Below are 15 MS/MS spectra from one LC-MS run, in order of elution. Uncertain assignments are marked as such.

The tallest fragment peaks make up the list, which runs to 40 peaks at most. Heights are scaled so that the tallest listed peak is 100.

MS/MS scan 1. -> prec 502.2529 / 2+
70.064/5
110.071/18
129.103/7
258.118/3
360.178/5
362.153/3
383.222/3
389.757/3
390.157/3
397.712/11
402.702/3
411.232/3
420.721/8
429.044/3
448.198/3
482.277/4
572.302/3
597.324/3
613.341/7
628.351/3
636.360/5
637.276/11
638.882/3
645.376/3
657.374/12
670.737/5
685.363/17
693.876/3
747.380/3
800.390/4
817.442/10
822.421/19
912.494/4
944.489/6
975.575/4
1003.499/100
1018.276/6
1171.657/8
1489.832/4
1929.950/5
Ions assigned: no assignments
Ranked matches: no peptide assigned

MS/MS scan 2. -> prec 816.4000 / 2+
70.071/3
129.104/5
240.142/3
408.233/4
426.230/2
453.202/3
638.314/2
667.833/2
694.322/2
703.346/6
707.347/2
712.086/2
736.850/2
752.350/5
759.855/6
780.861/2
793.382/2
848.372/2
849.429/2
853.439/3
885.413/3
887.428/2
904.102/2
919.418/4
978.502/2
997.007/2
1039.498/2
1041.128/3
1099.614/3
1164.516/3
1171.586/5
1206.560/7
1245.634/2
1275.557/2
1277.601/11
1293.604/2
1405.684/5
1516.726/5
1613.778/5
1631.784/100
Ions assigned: no assignments
Ranked matches: no peptide assigned

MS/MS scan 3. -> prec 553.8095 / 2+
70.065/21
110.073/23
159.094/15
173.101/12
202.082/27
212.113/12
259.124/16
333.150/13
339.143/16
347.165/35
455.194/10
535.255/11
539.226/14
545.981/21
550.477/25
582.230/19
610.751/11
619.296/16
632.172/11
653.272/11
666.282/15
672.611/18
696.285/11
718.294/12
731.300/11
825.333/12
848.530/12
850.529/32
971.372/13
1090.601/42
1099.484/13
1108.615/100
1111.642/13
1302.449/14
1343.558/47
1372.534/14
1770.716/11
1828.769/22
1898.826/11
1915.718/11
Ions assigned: no assignments
Ranked matches: none found

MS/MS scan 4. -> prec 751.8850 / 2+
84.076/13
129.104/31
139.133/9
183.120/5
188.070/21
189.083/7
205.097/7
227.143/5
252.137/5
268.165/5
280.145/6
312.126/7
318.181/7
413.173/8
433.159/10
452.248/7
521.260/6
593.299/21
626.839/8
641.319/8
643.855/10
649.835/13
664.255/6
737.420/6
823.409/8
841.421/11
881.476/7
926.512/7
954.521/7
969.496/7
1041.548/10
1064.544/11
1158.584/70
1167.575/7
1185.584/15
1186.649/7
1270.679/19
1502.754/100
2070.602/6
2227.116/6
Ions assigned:
y1: 205.10
y2: 318.18
y11: 1158.58
y12^2: 643.86
b8: 841.42
b10: 1041.55
b10^2: 521.26
b12: 1185.58
b12^2: 593.30
b13^2: 649.84
b8-H2O: 823.41
b12-H2O: 1167.58
b13-NH3^2: 641.32
p: 1502.75
Ranked matches:
  SEKPAGRDTVGSIW (prob. 0.90)
Mass error: +2.0 ppm | Matched intensity: 55% | Residues the ladder does not order: S1-E2, P4-D8, T9-V10, G11-S12

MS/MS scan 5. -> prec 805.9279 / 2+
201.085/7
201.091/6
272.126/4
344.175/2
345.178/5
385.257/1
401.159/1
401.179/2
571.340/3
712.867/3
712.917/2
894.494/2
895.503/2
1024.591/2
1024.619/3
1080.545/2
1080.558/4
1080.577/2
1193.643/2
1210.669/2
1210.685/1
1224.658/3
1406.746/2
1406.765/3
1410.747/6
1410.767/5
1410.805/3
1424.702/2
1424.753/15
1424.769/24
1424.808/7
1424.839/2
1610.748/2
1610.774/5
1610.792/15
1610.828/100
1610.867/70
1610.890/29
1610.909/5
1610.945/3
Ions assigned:
y4: 571.34
y10: 1210.69
y12: 1410.77
b2: 201.09
b3: 272.13
b4: 401.16
b13: 1406.75
y2-NH3: 344.18
y7-NH3: 895.50
y9-NH3: 1080.58
y10-NH3: 1193.64
Ranked matches:
  AEAELGQGRQPLRW (prob. 0.90)
Mass error: +5.4 ppm | Matched intensity: 9% | Residues the ladder does not order: A1-E2, L5-Q10, P11-R13

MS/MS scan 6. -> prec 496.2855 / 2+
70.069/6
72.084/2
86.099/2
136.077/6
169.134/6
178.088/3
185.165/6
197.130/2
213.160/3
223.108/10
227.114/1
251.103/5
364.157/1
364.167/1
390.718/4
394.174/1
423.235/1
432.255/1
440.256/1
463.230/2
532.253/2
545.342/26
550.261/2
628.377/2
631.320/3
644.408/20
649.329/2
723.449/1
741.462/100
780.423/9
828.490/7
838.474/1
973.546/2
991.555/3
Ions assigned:
y5: 545.34
y6: 644.41
y7: 741.46
y8: 828.49
b2: 251.10
y7-H2O: 723.45
a2: 223.11
p: 991.56
int(PV-CO): 169.13
int(PV): 197.13
Imm-Y: 136.08
Ranked matches:
  YSPVSRIGL (prob. 0.95)
Mass error: +6.7 ppm | Matched intensity: 76% | Residues the ladder does not order: S5-L9

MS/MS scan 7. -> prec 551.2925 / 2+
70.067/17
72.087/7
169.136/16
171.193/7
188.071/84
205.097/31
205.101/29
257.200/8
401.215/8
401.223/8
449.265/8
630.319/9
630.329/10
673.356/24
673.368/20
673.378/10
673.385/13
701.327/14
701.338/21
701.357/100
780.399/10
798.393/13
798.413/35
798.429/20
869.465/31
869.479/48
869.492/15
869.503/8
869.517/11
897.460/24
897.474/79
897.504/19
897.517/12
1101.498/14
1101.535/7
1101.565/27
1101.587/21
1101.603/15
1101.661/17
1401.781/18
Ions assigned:
y1: 205.10
y3: 401.22
b6: 630.32
b7: 701.36
b8: 798.41
b9: 897.47
b8-H2O: 780.40
a9: 869.48
p: 1101.57
Imm-P: 70.07
Ranked matches:
  SERSLGAPVW (prob. 0.90)
Mass error: +8.2 ppm | Matched intensity: 41% | Residues the ladder does not order: S1-G6

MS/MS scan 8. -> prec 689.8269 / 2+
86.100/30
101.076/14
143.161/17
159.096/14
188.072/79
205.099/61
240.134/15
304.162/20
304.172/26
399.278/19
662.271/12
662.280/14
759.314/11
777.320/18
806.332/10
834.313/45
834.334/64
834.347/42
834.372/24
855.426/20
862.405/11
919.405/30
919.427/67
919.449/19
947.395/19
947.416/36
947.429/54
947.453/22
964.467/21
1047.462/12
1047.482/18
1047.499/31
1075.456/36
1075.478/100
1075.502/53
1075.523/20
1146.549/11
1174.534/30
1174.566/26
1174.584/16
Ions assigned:
y1: 205.10
y2: 304.16
b7: 777.32
b8: 834.35
b9: 947.43
b10: 1075.48
b11: 1174.57
b7-H2O: 759.31
a10: 1047.50
Ranked matches:
  GCERETTGIQVW (prob. 0.90)
Mass error: +3.3 ppm | Matched intensity: 31% | Residues the ladder does not order: G1-T7

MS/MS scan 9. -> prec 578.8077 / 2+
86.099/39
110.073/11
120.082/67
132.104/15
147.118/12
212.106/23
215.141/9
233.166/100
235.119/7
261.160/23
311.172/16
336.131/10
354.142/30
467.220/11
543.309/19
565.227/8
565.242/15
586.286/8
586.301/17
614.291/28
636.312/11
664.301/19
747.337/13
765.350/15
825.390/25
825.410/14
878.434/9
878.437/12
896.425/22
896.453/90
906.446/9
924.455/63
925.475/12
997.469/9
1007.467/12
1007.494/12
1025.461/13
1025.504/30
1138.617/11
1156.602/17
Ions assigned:
y1: 132.10
y5: 543.31
y8: 896.45
b2: 261.16
b5: 614.29
b7: 825.39
b8: 924.46
b9: 1025.50
y2-H2O: 215.14
y8-H2O: 878.44
b8-H2O: 906.45
b9-H2O: 1007.49
a2: 233.17
a5: 586.30
p: 1156.60
int(HP): 235.12
int(PNV): 311.17
int(SEH-H2O): 336.13
int(SEH): 354.14
Imm-L/I: 86.10
Imm-H: 110.07
Imm-F: 120.08
Ranked matches:
  FLSEHPNVTL (prob. 0.90)
Mass error: +7.3 ppm | Matched intensity: 73% | Residues the ladder does not order: F1-L2, S3-H5, P6-N7

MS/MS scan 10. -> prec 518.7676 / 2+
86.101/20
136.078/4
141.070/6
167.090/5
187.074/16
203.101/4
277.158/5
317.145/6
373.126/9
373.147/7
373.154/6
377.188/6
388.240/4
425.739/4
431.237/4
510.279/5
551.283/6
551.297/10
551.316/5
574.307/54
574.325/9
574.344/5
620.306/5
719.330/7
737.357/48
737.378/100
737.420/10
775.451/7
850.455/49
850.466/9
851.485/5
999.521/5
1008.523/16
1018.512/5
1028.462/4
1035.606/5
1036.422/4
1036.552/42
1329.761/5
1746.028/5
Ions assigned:
y5: 574.31
y6: 737.38
y7: 850.46
y7^2: 425.74
b2: 187.07
int(IY): 277.16
Imm-Y: 136.08
Ranked matches:
  GEIYGRVGW (prob. 0.65)

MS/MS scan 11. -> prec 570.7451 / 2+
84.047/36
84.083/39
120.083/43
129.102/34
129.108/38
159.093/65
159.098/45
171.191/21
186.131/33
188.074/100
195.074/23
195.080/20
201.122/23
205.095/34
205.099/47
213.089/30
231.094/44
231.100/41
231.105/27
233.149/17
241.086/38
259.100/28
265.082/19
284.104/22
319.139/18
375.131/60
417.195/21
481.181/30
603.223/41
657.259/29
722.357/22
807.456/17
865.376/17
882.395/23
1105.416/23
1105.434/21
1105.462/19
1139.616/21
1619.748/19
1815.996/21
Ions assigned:
y1: 205.10
y2: 319.14
y6: 722.36
b7-H2O: 657.26
Imm-F: 120.08
Imm-W: 159.09
Ranked matches:
  CEEGGKAFNW (prob. 0.60)

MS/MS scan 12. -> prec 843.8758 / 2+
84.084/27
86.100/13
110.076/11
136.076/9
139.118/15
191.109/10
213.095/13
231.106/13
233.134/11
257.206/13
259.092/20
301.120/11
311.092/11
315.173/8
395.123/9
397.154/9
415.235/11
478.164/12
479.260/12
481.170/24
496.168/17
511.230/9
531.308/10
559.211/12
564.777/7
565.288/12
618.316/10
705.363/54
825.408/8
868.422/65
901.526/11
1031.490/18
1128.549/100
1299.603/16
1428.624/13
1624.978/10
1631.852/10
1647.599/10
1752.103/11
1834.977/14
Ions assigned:
y4: 531.31
y6: 705.36
y7: 868.42
y8: 1031.49
y9: 1128.55
y9^2: 564.78
y11: 1299.60
b2: 259.09
Imm-Y: 136.08
Ranked matches:
  EEEGNPYYSSARVW (prob. 0.99)
Mass error: +2.9 ppm | Matched intensity: 44% | Residues the ladder does not order: G4-N5, A11-W14

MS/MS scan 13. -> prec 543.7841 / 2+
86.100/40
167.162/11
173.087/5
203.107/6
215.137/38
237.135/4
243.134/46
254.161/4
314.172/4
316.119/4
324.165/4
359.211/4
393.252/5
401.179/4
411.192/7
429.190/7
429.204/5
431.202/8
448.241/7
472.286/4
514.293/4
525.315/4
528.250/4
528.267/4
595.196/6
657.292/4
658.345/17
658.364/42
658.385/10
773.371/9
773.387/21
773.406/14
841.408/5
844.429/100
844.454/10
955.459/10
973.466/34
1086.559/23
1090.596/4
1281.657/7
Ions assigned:
y5: 658.36
y6: 773.39
y7: 844.43
y8: 973.47
b2: 243.13
b3: 314.17
b4: 429.20
y3-NH3: 431.20
y4-NH3: 528.25
y8-H2O: 955.46
b4-H2O: 411.19
a2: 215.14
p: 1086.56
int(PR): 254.16
Ranked matches:
  LEADLPRSW (prob. 0.90)
Mass error: +2.8 ppm | Matched intensity: 63% | Residues the ladder does not order: L5-W9

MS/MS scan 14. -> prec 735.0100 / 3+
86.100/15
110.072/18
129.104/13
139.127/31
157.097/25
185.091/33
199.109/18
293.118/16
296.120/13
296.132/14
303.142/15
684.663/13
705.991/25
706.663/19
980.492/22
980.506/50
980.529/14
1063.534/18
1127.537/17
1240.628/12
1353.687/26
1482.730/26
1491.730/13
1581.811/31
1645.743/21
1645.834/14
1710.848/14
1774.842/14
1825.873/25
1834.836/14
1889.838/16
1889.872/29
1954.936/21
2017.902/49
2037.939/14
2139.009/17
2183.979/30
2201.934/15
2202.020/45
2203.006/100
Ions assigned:
y2: 303.14
y8: 980.51
y9: 1127.54
y10: 1240.63
y11: 1353.69
y12: 1482.73
y13: 1645.83
y14: 1774.84
y15: 1889.87
y17^3: 705.99
b2: 185.09
b17: 2037.94
y9-CH4SO: 1063.53
y13-CH4SO: 1581.81
y14-CH4SO: 1710.85
y15-CH4SO: 1825.87
b3-H2O: 296.12
a2: 157.10
p: 2203.01
Imm-H: 110.07
Ranked matches:
  SPEDEYELLM[+15.9949]PHRISSHF (prob. 0.99)
Mass error: +1.4 ppm | Matched intensity: 56% | Residues the ladder does not order: P11-S16

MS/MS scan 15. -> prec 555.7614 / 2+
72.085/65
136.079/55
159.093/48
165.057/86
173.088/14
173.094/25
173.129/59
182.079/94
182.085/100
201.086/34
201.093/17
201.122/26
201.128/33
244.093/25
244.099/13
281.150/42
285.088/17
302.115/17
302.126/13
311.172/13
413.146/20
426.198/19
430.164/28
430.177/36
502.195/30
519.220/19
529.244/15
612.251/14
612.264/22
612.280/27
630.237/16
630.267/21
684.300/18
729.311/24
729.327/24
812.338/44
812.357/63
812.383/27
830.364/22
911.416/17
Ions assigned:
y1: 182.08
y2: 281.15
b2: 201.09
b4: 502.20
b6: 729.33
b7: 830.36
b5-H2O: 612.25
b7-H2O: 812.36
b8-H2O: 911.42
a2: 173.09
Imm-W: 159.09
Ranked matches:
  AEWDQVTVY (prob. 0.95)
Mass error: +4.8 ppm | Matched intensity: 32% | Residues the ladder does not order: A1-E2, W3-D4, Q5-V6

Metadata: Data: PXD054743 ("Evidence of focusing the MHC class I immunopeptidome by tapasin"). Organism of origin: Homo sapiens. Sample details: strain: LCL 721.220; material: B-lymphoblast cell line; genotype: HLA-B*44:02 with tapasin; extract: MHC class I immunoaffinity purified peptides, acid eluted; fraction: 8. Was there a digestion step? No, the peptides were measured without protease treatment. Analysis was carried out on TripleTOF 5600.